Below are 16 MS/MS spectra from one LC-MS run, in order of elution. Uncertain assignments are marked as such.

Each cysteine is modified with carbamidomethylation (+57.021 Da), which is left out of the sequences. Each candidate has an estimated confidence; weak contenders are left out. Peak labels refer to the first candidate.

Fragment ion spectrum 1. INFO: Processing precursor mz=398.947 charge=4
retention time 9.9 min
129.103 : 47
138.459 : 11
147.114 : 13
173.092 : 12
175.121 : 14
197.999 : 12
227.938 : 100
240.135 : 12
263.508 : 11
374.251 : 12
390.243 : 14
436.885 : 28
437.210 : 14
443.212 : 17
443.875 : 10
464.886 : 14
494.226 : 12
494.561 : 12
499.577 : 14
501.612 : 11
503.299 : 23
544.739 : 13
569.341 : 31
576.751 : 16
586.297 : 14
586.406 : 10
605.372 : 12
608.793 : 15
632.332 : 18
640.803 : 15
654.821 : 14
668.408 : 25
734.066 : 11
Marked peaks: none
Peptide call: unassigned

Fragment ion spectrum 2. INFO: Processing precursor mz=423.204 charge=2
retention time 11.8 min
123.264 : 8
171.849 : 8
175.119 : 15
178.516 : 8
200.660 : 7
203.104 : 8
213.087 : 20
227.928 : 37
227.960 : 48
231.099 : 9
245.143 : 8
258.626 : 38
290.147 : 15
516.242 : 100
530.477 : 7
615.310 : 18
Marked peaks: 175.119 y1 +R; 290.147 y2 +D; 516.242 y4 +PE; 258.626 y4++; 615.310 y5 +V; 231.099 b2 +ET; 213.087 b2-H2O; 203.104 a2
Peptide call: ETVPEDR (75%)

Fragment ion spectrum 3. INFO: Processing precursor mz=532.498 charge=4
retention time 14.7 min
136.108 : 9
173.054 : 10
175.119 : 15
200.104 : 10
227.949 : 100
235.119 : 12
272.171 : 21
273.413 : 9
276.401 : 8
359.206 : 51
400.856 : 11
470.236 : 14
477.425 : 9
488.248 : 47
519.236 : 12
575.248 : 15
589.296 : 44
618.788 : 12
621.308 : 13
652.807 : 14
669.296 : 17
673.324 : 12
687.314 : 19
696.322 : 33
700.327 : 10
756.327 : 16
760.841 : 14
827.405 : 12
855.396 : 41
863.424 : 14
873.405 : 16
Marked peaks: 175.119 y1 +R; 272.171 y2 +P; 359.206 y3 +S; 488.248 y4 +E; 589.296 y5 +T; 519.236 y15+++; 687.314 b7; 873.405 b9 +SV; 470.236 y4-H2O; 700.327 y6-H2O; 618.788 y12-H2O++; 669.296 b7-H2O; 756.327 b8-H2O; 855.396 b9-H2O; 652.807 b14-H2O++; 696.322 b15-H2O++; 760.841 b16-H2O++; 173.054 int(GD); 235.119 int(PH)
Peptide call: EASARGDSVPHGTGSETESPR (90%)
Mods: none

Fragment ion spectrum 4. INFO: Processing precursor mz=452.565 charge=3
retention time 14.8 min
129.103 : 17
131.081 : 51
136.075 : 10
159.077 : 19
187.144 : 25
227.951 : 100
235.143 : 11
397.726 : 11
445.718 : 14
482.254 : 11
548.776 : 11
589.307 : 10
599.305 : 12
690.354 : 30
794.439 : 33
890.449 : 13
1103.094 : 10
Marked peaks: 482.254 y4; 794.439 y7 +PSK; 397.726 y7++; 548.776 y10++ +TSN; 599.305 y11++ +T; 159.077 b2 +SA; 129.103 y1-H2O; 131.081 a2
Peptide call: SATTSNPSKFTSK (85%)
Mods: none
From protein: Cysteine and glycine-rich protein 3 (CSRP3, G5AR19)

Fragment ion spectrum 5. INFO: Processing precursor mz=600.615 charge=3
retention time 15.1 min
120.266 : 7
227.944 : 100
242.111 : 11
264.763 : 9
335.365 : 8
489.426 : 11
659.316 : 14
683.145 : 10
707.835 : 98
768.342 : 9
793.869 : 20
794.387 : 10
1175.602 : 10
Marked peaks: 659.316 y12++; 707.835 y13++ +P; 793.869 y15++ +GD
Peptide call: GGVGDPGAGEEQRESQAR (60%)

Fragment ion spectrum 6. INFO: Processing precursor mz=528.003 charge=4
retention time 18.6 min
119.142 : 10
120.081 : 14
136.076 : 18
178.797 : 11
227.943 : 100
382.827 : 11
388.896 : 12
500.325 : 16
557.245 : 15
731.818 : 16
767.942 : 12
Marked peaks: 500.325 y4; 557.245 b9++; 731.818 b12++ +YGE; 120.081 imm. F; 136.076 imm. Y
Peptide call: KPRQEDDEDYGEFPQKK (60%)

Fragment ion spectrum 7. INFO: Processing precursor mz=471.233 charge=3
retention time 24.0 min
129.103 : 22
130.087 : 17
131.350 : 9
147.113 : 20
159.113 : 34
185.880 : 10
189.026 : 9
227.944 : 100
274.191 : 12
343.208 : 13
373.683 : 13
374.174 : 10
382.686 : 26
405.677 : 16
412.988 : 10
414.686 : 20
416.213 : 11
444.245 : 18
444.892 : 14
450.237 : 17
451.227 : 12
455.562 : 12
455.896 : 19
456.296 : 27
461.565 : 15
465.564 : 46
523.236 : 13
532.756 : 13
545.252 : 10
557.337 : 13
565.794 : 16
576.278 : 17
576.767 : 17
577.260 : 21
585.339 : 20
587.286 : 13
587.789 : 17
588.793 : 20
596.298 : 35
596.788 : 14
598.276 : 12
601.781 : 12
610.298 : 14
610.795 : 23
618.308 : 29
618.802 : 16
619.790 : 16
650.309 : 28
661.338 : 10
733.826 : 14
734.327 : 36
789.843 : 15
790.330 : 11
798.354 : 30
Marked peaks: none
Peptide call: unidentified

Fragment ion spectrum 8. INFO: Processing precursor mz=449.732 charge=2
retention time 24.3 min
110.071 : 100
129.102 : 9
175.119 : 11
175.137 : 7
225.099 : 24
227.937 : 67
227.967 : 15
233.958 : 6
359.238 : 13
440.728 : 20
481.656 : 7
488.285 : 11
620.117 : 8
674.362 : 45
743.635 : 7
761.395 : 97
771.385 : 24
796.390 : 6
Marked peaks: 175.119 y1 +R; 359.238 y3 +LA; 488.285 y4 +E; 674.362 y5 +W; 761.395 y6 +S; 225.099 b2 +HS; 440.728 parent-H2O++; 110.071 imm. H
Peptide call: HSWELAR (90%)
Mods: none

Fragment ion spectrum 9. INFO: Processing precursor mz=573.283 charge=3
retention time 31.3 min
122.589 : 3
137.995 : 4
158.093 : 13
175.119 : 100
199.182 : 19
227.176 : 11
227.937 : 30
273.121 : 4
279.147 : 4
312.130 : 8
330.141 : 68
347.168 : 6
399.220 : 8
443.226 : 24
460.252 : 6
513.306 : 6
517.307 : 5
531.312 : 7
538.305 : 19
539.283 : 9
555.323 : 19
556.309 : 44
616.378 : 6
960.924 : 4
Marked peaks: none
Peptide call: none found

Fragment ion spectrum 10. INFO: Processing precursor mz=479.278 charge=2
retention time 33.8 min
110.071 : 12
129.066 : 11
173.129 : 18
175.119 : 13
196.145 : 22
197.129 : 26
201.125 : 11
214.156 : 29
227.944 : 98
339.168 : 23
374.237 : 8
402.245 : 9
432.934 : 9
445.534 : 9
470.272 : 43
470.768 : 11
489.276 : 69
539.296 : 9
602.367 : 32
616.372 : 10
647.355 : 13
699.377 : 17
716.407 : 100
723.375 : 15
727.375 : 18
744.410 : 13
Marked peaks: 175.119 y1 +R; 402.245 y3 +NI; 489.276 y4 +S; 602.367 y5 +L; 716.407 y6 +N; 699.377 y6-NH3; 339.168 b3-NH3; 214.156 a2; 470.272 parent-H2O++; 470.768 parent-NH3++; 173.129 int(LS-CO); 201.125 int(LS)
Peptide call: QINLSNIR (95%)
Mods: none

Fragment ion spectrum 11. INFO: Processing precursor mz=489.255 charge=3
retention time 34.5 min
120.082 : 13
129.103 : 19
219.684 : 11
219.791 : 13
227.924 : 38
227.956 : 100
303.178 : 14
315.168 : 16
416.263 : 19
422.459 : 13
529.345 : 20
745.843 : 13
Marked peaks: 303.178 y3 +GAR; 416.263 y4 +L; 529.345 y5 +L; 315.168 b3 +AKD
Peptide call: AKDSIM[+15.9949]QM[+15.9949]LLGAR (85%)
Mods: oxidation on M6 and oxidation on M8

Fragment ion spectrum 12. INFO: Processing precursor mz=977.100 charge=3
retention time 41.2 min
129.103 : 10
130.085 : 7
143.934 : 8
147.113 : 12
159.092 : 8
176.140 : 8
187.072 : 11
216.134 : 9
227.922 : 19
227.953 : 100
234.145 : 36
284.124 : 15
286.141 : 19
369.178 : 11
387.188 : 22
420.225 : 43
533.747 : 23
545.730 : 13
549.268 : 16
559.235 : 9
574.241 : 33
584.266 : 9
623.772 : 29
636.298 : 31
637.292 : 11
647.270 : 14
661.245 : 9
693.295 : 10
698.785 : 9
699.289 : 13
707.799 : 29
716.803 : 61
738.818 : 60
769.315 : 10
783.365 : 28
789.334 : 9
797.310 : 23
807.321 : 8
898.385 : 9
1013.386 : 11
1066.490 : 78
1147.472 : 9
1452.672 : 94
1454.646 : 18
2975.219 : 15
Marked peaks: none
Peptide call: no reliable match

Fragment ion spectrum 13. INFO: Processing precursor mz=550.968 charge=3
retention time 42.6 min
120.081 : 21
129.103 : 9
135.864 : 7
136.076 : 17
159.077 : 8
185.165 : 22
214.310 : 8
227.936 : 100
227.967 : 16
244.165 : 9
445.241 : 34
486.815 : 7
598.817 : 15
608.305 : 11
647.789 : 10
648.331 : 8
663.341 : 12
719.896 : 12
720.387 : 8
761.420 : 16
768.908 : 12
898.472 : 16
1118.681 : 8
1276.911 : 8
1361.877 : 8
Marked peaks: none
Peptide call: unidentified

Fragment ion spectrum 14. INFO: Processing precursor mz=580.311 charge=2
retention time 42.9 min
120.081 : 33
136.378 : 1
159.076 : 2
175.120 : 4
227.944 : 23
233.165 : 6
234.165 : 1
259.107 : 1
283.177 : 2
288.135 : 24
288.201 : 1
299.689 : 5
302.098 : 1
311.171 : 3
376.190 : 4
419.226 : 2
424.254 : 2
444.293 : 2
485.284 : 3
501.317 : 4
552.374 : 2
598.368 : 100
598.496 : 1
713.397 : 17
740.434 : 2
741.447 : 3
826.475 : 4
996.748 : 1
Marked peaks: none
Peptide call: unassigned

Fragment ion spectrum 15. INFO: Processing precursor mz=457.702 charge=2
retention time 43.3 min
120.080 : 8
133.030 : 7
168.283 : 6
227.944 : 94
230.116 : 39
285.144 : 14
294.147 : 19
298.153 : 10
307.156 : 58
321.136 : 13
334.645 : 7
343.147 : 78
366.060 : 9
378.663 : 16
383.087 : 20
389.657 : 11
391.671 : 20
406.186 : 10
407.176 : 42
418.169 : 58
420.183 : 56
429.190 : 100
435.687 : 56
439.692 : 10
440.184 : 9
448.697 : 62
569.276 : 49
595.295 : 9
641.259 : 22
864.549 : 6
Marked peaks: none
Peptide call: unassigned

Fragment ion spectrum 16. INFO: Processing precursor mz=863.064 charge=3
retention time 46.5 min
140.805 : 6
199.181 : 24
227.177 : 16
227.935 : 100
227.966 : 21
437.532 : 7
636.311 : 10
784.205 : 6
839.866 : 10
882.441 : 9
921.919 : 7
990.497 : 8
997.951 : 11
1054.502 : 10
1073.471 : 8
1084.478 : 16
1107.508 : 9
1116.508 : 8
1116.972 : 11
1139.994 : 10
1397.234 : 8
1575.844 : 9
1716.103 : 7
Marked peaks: none
Peptide call: unknown

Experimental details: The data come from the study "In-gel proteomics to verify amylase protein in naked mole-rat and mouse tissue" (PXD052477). The study's record names Mus musculus and Heterocephalus glaber. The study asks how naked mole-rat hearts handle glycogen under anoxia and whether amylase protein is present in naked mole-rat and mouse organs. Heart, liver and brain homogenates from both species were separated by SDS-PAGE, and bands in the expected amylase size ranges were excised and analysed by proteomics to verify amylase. The sample: extract: in-gel tryptic digest. Digestion enzyme: trypsin. Spectra were recorded on Orbitrap Exploris 480 using HCD fragmentation.